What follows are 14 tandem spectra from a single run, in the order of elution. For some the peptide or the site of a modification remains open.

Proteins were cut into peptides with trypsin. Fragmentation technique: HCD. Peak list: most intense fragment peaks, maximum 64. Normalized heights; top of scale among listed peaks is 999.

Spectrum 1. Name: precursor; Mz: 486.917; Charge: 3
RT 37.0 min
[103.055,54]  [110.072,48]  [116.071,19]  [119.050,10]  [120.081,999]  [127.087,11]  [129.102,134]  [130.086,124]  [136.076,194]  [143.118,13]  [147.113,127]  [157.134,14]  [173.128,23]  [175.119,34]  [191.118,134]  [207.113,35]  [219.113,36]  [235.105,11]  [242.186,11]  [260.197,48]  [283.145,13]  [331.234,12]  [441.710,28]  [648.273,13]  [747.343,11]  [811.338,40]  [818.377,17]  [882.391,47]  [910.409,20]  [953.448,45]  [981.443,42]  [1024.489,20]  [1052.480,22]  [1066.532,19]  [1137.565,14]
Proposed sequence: FAYFDRDNVALK
Reliability: moderate
Annotated peaks: y1 +K at 147.113, y2 +L at 260.197, y3 +A at 331.234, b2 +FA at 219.113, y1-H2O at 129.102, y1-NH3 at 130.086, y2-H2O at 242.186, a2 at 191.118, Imm-F at 120.081, Imm-Y at 136.076

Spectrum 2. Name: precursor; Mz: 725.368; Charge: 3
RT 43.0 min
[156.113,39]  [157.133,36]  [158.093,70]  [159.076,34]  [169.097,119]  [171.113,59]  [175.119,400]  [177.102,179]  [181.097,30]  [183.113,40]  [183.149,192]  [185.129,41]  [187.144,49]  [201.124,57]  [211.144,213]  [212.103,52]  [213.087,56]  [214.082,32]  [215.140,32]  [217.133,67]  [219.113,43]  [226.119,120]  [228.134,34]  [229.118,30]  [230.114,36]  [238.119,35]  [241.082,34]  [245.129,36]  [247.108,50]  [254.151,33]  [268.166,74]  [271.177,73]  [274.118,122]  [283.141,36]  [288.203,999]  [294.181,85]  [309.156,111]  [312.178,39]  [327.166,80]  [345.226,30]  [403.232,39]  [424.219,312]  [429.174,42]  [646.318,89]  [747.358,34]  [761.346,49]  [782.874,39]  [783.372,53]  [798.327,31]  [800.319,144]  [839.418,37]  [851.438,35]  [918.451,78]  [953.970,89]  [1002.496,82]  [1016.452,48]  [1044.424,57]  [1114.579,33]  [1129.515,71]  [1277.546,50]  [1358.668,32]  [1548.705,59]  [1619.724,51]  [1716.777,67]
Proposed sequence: (+57.02)-LPAGTIAYLANRDDNEDLR
Reliability: high
Explained intensity: 53%
Cleavages seen: 11 of 18
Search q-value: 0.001
Annotated peaks: y1 +R at 175.119, y2 +L at 288.203, y3 +D at 403.232, y5 +NE at 646.318, y6 +D at 761.346, y12^2 at 747.358, y13^2 +A at 782.874, y14^2 +I at 839.418, y16^2 +GT at 918.451, y17^2 +A at 953.970, y18^2 +P at 1002.496, b1 +(+57.02)-L at 171.113, b2 +P at 268.166, y1-NH3 at 158.093, y2-NH3 at 271.177, int. IA-CO at 157.133, int. GT at 159.076, int. PA at 169.097, int. IA at 185.129, int. TI-CO at 187.144, int. DL-CO at 201.124, int. AGT-H2O at 212.103, int. TI at 215.140, int. PAG at 226.119, int. DL at 229.118, int. AGT at 230.114, int. PAGT at 327.166, y13^2 isotope at 783.372

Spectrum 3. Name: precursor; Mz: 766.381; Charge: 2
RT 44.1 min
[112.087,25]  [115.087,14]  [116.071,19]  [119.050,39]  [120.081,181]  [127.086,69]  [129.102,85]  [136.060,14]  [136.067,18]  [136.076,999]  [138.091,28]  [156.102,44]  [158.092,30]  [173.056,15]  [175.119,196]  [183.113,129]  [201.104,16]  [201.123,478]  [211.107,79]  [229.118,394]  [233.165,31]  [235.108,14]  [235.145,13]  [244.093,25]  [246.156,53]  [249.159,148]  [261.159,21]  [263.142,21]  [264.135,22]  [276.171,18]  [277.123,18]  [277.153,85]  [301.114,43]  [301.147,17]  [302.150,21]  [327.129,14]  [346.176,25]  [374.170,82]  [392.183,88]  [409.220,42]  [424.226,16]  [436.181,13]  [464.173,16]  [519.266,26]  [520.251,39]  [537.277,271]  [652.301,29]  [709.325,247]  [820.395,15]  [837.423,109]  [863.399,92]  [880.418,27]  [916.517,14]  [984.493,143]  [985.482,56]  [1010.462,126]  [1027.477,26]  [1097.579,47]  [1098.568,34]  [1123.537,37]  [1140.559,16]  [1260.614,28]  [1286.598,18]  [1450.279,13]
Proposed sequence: no confident match

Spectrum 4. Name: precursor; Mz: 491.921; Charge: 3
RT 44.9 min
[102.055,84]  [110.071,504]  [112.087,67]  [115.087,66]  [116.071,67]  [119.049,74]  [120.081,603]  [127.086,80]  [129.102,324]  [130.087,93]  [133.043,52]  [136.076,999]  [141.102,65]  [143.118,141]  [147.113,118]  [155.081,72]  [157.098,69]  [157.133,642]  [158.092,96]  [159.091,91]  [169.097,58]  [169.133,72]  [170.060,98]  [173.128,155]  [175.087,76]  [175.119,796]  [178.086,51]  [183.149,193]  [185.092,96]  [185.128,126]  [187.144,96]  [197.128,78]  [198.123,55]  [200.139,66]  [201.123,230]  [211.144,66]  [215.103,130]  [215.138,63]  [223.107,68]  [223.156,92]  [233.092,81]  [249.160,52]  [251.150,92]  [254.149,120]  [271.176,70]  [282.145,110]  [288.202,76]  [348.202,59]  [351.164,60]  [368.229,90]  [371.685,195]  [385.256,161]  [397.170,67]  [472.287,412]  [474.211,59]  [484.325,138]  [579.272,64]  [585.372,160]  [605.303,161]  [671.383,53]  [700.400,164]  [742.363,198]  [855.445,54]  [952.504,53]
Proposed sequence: ALYSSPIHIW(+15.99)DR
Reliability: moderate
Annotated peaks: y1 +R at 175.119, y4 +IW(+15.99)D at 605.303, y5 +H at 742.363, y5^2 at 371.685, y6 +I at 855.445, y7 +P at 952.504, b2 +AL at 185.128, y1-NH3 at 158.092, y3-H2O at 474.211, a2 at 157.133, int. SP-CO at 157.098, int. PI-CO at 183.149, int. SP at 185.092, int. PI at 211.144, int. IH-CO at 223.156, int. IH at 251.150, int. PIH at 348.202, Imm-H at 110.071, Imm-R-NH3 at 112.087, Imm-Y at 136.076, Imm-W at 159.091

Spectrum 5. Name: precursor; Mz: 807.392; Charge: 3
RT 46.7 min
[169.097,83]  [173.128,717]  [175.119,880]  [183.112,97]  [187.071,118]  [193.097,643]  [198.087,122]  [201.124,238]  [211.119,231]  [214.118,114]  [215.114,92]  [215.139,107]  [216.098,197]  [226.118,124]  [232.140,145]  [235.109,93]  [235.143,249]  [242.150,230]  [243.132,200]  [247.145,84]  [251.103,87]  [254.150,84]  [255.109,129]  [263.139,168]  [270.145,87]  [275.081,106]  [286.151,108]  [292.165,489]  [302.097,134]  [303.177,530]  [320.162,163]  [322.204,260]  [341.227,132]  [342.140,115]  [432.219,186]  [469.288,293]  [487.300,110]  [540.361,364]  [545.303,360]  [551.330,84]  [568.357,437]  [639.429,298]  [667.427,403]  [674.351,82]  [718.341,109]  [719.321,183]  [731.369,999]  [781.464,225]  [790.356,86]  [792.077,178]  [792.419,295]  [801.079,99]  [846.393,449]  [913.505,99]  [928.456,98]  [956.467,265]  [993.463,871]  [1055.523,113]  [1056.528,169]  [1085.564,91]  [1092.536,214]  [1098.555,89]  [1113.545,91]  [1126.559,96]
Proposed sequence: ARLQVVNC(+57.02)N(+0.98)GNTVFDGELEAGR
Reliability: very high
Explained intensity: 68%
Cleavages seen: 17 of 21
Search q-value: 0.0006
Annotated peaks: y1 +R at 175.119, y2 +G at 232.140, y3 +A at 303.177, y4 +E at 432.219, y5 +L at 545.303, y6 +E at 674.351, y7 +G at 731.369, y8 +D at 846.393, y9 +F at 993.463, y10 +V at 1092.536, b3 +ARL at 341.227, b4 +Q at 469.288, b5 +V at 568.357, b6 +V at 667.427, b7 +N at 781.464, b9 +C(+57.02)N(+0.98) at 1056.528, b10 +G at 1113.545, y2-NH3 at 215.114, y3-NH3 at 286.151, b2-NH3 at 211.119, b5-NH3 at 551.330, a5 at 540.361, a6 at 639.429, int. TV-CO at 173.128, int. TV-H2O at 183.112, int. GE at 187.071, int. NT-H2O at 198.087, int. TV at 201.124, int. VN at 214.118, int. EL-CO at 215.139, int. NT at 216.098, int. LQ at 242.150, int. EL at 243.132, int. VF at 247.145, int. NC(+57.02) at 275.081, int. DGE at 302.097

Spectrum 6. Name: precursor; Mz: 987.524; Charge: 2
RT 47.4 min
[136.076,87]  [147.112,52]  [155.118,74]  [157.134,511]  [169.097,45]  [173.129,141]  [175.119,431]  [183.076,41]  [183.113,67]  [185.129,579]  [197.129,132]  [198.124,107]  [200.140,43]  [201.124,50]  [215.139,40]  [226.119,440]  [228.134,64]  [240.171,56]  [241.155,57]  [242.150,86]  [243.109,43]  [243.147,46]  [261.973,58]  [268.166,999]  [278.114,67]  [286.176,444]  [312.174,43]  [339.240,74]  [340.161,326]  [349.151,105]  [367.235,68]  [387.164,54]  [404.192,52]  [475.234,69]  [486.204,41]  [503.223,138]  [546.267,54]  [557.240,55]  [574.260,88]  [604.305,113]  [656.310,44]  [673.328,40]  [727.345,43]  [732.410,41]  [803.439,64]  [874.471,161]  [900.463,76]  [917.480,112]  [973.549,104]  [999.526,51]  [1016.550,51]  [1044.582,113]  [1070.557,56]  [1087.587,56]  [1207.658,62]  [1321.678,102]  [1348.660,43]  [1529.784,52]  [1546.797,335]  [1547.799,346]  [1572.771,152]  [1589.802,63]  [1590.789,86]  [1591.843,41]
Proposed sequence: no peptide assigned

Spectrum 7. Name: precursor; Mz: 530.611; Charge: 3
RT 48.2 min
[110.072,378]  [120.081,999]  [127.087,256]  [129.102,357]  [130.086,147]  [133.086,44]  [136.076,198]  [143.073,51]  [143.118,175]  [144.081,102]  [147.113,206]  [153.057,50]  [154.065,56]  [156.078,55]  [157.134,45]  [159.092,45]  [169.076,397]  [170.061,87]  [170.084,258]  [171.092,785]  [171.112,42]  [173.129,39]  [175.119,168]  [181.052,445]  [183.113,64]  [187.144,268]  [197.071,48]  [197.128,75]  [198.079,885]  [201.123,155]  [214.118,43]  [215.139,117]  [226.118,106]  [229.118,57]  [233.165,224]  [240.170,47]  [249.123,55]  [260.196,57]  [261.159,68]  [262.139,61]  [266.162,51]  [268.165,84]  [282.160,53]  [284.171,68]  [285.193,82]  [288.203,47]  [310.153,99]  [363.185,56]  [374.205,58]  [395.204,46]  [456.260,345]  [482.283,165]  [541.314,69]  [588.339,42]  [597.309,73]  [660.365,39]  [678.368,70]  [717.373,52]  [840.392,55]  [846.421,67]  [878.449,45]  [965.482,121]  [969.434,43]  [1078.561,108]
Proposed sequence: YTHALGLELDLTDK via the M+1 peak
Reliability: very low
Annotated peaks: y1 +K at 147.113, y2 +D at 262.139, y3 +T at 363.185, y1-H2O at 129.102, y1-NH3 at 130.086, Imm-H at 110.072, Imm-Y at 136.076

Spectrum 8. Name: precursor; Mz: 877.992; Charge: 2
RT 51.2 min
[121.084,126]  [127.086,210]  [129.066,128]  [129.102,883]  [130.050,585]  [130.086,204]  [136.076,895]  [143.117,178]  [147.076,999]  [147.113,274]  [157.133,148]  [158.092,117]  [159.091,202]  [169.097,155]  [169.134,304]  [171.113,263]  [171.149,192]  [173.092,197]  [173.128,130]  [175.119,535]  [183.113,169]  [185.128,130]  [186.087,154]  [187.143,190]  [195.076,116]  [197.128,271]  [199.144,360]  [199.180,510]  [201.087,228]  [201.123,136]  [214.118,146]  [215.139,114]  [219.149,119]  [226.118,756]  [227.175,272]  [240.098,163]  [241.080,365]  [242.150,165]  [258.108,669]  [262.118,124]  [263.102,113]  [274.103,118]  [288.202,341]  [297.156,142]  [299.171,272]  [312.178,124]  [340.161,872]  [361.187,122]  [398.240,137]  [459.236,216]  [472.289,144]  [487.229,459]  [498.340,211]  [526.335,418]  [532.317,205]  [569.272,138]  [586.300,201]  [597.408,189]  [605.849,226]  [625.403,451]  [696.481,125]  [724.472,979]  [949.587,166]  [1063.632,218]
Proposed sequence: KGQLVVVPQNFVVAEQ
Reliability: high
Explained intensity: 43%
Cleavages seen: 7 of 15
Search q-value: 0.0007
Annotated peaks: y1 +Q at 147.076, b5 at 526.335, b6 +V at 625.403, b7 +V at 724.472, b9 +PQ at 949.587, b10 +N at 1063.632, b10^2 at 532.317, b11^2 +F at 605.849, y1-H2O at 129.066, y1-NH3 at 130.050, y2-H2O at 258.108, b2-NH3 at 169.097, b3-NH3 at 297.156, a5 at 498.340, a6 at 597.408, a7 at 696.481, int. GQL at 299.171, int. PQN at 340.161, int. NFV at 361.187, int. GQLV at 398.240, int. PQNF at 487.229, int. PQNFV at 586.300

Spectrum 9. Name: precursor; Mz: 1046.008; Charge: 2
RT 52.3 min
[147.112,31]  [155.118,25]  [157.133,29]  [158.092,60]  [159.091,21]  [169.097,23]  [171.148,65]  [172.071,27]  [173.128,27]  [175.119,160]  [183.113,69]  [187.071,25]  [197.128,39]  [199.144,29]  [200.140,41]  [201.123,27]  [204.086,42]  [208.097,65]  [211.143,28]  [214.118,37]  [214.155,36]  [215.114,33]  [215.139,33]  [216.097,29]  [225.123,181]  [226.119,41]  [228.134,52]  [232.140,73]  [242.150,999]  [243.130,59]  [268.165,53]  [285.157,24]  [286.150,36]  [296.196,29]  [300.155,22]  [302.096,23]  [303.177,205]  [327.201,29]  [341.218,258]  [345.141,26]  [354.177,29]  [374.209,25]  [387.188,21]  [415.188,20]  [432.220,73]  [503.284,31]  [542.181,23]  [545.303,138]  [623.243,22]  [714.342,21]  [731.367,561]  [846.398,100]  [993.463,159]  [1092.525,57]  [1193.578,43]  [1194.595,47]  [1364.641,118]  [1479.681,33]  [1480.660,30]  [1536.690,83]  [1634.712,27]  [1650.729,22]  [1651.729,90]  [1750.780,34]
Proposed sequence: RGEELEEVRFDGDVVEGR
Reliability: high
Explained intensity: 24%
Cleavages seen: 6 of 17
Annotated peaks: y1 +R at 175.119, y2 +G at 232.140, y7 at 731.367, y8 +D at 846.398, y9 +F at 993.463, b6 at 714.342, y1-NH3 at 158.092, y2-NH3 at 215.114

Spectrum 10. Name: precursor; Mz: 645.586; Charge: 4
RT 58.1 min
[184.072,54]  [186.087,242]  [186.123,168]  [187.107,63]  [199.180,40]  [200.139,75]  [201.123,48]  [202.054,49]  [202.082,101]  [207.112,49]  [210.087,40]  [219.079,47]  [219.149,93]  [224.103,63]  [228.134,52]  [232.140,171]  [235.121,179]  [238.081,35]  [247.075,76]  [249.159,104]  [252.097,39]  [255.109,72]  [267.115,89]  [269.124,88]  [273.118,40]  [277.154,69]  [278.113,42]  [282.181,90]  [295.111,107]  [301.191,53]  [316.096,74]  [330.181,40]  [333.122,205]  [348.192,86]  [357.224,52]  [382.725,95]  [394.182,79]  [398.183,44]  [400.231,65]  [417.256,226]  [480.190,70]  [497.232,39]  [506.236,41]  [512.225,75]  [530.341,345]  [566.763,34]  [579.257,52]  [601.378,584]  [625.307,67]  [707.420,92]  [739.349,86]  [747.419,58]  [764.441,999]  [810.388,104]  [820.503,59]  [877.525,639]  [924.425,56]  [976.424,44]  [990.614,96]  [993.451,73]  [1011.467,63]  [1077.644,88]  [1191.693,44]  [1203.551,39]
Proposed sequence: NAM(+15.99)FVPHYNLNANSIIYALK(+57.02)GR
Reliability: very low
Lower-ranked matches: NAM(+15.99)FVPHYNLNANSILYALK(+57.02)GR (very low)
Leucine and isoleucine cannot be told apart here.
Annotated peaks for the leading candidate: y2 +GR at 232.140, y3 +K(+57.02) at 417.256, y4 +L at 530.341, y5 +A at 601.378, y5^2 at 301.191, y6 +Y at 764.441, y6^2 at 382.725, y7 +I at 877.525, y8 +I at 990.614, y9 +S at 1077.644, y10 +N at 1191.693, b2 +NA at 186.087, b3 +M(+15.99) at 333.122, b4 +F at 480.190, b5 +V at 579.257, b10 at 1203.551, y3-NH3 at 400.231, y6-NH3 at 747.419, b3-CH4SO at 269.124, b3-NH3 at 316.096, b7-H2O^2 at 398.183, int. NS-H2O at 184.072, int. NL-CO at 200.139, int. SI at 201.123, int. NS at 202.082, int. AM(+15.99) at 219.079, int. NL at 228.134, int. IY-CO at 249.159, int. ANS-H2O at 255.109, int. M(+15.99)F-CO at 267.115, int. ANS at 273.118, int. IY at 277.154, int. YN at 278.113, int. M(+15.99)F at 295.111, int. IYA at 348.192, int. M(+15.99)FV at 394.182, int. PHYN at 512.225, int. PHYNL at 625.307, int. PHYNLN at 739.349

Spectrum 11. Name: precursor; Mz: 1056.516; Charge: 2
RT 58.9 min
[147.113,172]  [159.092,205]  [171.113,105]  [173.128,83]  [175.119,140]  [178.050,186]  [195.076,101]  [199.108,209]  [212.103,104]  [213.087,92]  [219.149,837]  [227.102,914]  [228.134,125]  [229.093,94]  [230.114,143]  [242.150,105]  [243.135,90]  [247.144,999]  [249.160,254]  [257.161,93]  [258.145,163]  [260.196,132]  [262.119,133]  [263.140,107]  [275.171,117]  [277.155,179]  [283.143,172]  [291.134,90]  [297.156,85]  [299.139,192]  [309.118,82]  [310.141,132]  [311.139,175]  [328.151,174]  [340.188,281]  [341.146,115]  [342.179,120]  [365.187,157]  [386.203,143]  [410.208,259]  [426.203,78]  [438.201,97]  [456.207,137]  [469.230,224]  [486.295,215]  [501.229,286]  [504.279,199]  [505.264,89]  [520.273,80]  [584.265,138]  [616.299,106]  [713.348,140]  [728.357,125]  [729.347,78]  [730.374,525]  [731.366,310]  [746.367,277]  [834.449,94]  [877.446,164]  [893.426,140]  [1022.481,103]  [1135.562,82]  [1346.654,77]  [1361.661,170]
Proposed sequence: VFYLGGNPEIEFP(+15.99)ETQQK
Reliability: moderate
Annotated peaks: y1 +K at 147.113, y2 +Q at 275.171, y4 +TQ at 504.279, y6 +P(+15.99)E at 746.367, y8 +EF at 1022.481, y9 +I at 1135.562, y11 +PE at 1361.661, b2 +VF at 247.144, b3 +Y at 410.208, y2-H2O at 257.161, y2-NH3 at 258.145, y3-NH3 at 386.203, y5-NH3 at 616.299, y6-H2O at 728.357, y6-NH3 at 729.347, a2 at 219.149, int. LGG at 228.134, int. GGN at 229.093, int. PEI at 340.188, int. NPE at 341.146, int. LGGN at 342.179, int. PEIE at 469.230

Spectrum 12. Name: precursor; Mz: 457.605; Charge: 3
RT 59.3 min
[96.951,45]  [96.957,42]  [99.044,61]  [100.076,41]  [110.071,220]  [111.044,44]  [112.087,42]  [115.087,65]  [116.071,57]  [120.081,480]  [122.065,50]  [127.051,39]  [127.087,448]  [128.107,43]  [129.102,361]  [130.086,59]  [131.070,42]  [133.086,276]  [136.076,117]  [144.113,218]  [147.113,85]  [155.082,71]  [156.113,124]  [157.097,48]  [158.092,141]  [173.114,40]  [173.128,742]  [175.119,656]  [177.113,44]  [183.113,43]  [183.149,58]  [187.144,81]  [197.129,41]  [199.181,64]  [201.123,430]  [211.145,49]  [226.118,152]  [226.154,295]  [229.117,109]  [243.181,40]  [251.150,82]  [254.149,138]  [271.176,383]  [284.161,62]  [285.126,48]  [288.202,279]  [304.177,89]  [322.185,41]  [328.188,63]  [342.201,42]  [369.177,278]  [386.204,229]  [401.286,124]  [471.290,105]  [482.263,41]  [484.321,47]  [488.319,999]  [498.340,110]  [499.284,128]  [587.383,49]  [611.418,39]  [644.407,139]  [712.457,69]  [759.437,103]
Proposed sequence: K(+43.01)VDLLDGVSIIR
Reliability: low
Lower-ranked matches: (+43.01)-KVDLLDGVSIIR (very low)
The fragments leave the site open.
Annotated peaks for the leading candidate: y1 +R at 175.119, y2 +I at 288.202, y3 +I at 401.286, y4 +S at 488.319, y5 +V at 587.383, y6 +G at 644.407, y7 +D at 759.437, b2 +K(+43.01)V at 271.176, b3 +D at 386.204, b4 +L at 499.284, y1-NH3 at 158.092, y4-NH3 at 471.290, b2-NH3 at 254.149, b2-H2O^2 at 127.087, b3-NH3 at 369.177, b4-NH3 at 482.263, a1 at 144.113, a2 at 243.181, int. GV-CO at 129.102, int. GV at 157.097, int. SI-CO at 173.128, int. SI-H2O at 183.113, int. SI at 201.123, int. DL at 229.117, int. VDL at 328.188, int. DLL at 342.201, Imm-R-NH3 at 112.087

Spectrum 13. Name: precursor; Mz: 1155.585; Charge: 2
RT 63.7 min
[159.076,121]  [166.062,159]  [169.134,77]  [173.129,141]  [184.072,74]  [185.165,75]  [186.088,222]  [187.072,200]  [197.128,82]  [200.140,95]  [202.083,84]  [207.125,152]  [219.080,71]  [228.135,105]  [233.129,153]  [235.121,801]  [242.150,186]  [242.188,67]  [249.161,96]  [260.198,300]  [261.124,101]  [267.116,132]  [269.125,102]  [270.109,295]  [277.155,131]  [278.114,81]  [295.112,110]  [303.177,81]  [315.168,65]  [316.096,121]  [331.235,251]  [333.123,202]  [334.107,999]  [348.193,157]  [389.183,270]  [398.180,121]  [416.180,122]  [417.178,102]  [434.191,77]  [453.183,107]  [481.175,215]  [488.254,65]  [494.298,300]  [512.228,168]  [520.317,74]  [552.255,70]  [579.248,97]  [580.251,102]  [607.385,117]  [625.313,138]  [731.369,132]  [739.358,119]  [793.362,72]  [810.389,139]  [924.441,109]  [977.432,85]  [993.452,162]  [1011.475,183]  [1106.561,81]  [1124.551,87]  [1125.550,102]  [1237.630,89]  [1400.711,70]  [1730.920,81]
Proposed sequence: N(+0.98)AM(+15.99)FVPHYNLNANSIIYALK
Reliability: low
Lower-ranked matches: N(+0.98)AM(+15.99)FVPHYNLNANSILYALK (low)
Leucine and isoleucine cannot be told apart here.
Annotated peaks for the leading candidate: y2 +LK at 260.198, y3 +A at 331.235, y4 +Y at 494.298, y5 +I at 607.385, y15 at 1730.920, b2 +N(+0.98)A at 187.072, b3 +M(+15.99) at 334.107, b4 +F at 481.175, b5 +V at 580.251, b8 +PHY at 977.432, y2-H2O at 242.188, b3-CH4SO at 270.109, b3-H2O at 316.096, b4-CH4SO at 417.178, a2 at 159.076, a4 at 453.183, int. NSI at 315.168, int. IYA at 348.193, int. PHY at 398.180, int. PHYN at 512.228, int. PHYNL at 625.313, int. PHYNLN at 739.358

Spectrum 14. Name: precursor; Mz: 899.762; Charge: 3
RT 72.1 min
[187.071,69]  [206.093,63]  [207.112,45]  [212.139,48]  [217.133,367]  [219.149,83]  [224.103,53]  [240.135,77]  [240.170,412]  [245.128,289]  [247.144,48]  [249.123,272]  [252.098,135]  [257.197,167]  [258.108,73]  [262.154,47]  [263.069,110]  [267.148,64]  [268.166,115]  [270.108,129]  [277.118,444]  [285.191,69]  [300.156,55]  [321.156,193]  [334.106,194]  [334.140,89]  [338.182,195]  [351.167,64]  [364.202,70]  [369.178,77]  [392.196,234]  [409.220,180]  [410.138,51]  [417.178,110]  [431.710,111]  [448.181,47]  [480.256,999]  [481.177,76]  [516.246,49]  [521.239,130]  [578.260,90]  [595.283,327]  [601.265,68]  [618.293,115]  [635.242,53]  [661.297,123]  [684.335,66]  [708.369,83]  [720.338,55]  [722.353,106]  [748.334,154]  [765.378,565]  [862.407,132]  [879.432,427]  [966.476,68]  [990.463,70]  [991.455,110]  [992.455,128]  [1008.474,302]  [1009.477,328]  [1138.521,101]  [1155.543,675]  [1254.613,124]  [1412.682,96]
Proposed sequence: (+43.01)-KIADM(+15.99)FPFFEGTVFENGIDAAYR
Reliability: low
Lower-ranked matches: K(+43.01)IADM(+15.99)FPFFEGTVFENGIDAAYR (very low)
The fragments leave the site open.
Annotated peaks for the leading candidate: y2 +YR at 338.182, y3 +A at 409.220, y4 +A at 480.256, y5 +D at 595.283, y6 +I at 708.369, y8 +NG at 879.432, y9 +E at 1008.474, y10 +F at 1155.543, y11 +V at 1254.613, y13 +GT at 1412.682, b2 +(+43.01)-KI at 285.191, b5 +ADM(+15.99) at 618.293, b7 +FP at 862.407, b7^2 at 431.710, b8 +F at 1009.477, y2-NH3 at 321.156, y3-NH3 at 392.196, y5-NH3 at 578.260, y9-H2O at 990.463, b2-NH3 at 268.166, b5-NH3 at 601.265, b6-NH3 at 748.334, b8-NH3 at 992.455, a2 at 257.197, int. AD at 187.071, int. FP-CO at 217.133, int. VF-CO at 219.149, int. FP at 245.128, int. VF at 247.144, int. FE-CO at 249.123, int. DAA at 258.108, int. DM(+15.99) at 263.069, int. FE at 277.118, int. IAD at 300.156, int. ADM(+15.99) at 334.106, int. FEG at 334.140, int. DM(+15.99)F at 410.138, int. FENG at 448.181, int. ADM(+15.99)F at 481.177, int. PFFE at 521.239